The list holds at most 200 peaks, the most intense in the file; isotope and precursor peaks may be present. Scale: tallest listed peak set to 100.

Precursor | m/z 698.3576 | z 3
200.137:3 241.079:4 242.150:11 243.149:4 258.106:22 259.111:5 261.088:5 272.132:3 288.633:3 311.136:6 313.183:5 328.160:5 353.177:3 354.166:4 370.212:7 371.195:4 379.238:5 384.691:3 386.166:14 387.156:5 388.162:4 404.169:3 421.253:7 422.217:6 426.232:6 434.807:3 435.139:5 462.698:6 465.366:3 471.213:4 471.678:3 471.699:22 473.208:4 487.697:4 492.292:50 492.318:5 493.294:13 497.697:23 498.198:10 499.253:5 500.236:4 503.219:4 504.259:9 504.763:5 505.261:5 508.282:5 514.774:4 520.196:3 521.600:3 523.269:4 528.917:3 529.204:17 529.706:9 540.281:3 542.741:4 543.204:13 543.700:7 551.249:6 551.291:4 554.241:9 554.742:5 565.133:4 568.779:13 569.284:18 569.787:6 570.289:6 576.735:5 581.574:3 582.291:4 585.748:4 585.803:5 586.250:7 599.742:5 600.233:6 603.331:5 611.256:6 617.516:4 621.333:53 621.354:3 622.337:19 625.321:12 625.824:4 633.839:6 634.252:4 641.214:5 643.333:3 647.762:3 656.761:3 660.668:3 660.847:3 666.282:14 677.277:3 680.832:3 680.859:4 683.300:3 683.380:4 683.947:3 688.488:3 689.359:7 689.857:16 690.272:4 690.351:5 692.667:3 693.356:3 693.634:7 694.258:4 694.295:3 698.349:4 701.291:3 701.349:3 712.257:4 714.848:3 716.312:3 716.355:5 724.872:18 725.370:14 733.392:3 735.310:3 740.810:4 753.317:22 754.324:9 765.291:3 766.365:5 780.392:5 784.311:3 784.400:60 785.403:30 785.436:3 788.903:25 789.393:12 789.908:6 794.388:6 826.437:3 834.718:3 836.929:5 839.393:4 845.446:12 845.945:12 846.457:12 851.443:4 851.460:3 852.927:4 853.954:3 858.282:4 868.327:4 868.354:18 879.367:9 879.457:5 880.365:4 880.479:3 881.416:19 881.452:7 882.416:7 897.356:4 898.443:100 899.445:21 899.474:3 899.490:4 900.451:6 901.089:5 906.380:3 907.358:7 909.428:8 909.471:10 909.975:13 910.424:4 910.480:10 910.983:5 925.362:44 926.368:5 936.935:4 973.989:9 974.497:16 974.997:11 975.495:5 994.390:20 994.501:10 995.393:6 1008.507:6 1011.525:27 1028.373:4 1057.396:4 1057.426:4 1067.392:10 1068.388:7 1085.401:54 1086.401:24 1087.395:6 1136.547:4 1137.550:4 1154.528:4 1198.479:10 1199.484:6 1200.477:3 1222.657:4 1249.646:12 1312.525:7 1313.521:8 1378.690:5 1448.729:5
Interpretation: KLHEEEIQELQAQIQEQ [0.99]
PTMs: none | Molecular formula: C89H145N25O33 | Calculated mass: 2092.0437 Da | Intensity explained: 20% | Backbone bonds with an ion: 13 of 16 | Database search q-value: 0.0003 | Observed mass: 2092.051 Da | Termini: one end was not made by the enzyme | Residues the ladder does not order: K1-H3
Matched peaks:
* 404.17 = y3 +QEQ
* 716.36 = y6 +AQI
* 379.24 = b3 +KLH
* 508.28 = b4 +E
* 766.37 = b6 +EE
* 879.46 = b7 +I
* 504.26 = b8²⁺ +Q
* 1136.55 = b9 +E
* 568.78 = b9²⁺
* 1249.65 = b10 +L
* 625.32 = b10²⁺
* 689.36 = b11²⁺ +Q
* 1448.73 = b12 +A
* 724.87 = b12²⁺
* 788.90 = b13²⁺ +Q
* 845.45 = b14²⁺ +I
* 909.47 = b15²⁺ +Q
* 973.99 = b16²⁺ +E
* 258.11 = y2-H2O
* 386.17 = y3-H2O
* 387.16 = y3-NH3
* 499.25 = y4-H2O
* 500.24 = y4-NH3
* 680.83 = b11-NH3²⁺
* 780.39 = b13-NH3²⁺
* 836.93 = b14-NH3²⁺
* 851.46 = a7
* 692.67 = precursor-NH3³⁺
* 698.35 = precursor³⁺
* 259.11 = y2-H2O iso1
* 504.76 = b8²⁺ iso1
* 505.26 = b8²⁺ iso2
* 625.82 = b10²⁺ iso1
* 725.37 = b12²⁺ iso1
* 845.95 = b14²⁺ iso1
* 909.98 = b15²⁺ iso1
* 910.48 = b15²⁺ iso2
* 910.98 = b15²⁺ iso3
* 974.50 = b16²⁺ iso1
* 975.00 = b16²⁺ iso2
* 975.50 = b16²⁺ iso3
* 1137.55 = b9 iso1

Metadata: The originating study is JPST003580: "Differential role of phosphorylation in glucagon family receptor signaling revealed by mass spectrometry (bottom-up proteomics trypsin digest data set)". The sample was prepared from Homo sapiens. Sample conditions: strain: FreeStyle 293-F; material: cells; treatment: vehicle (DMSO); time: 10 min. Proteolysis was carried out with trypsin.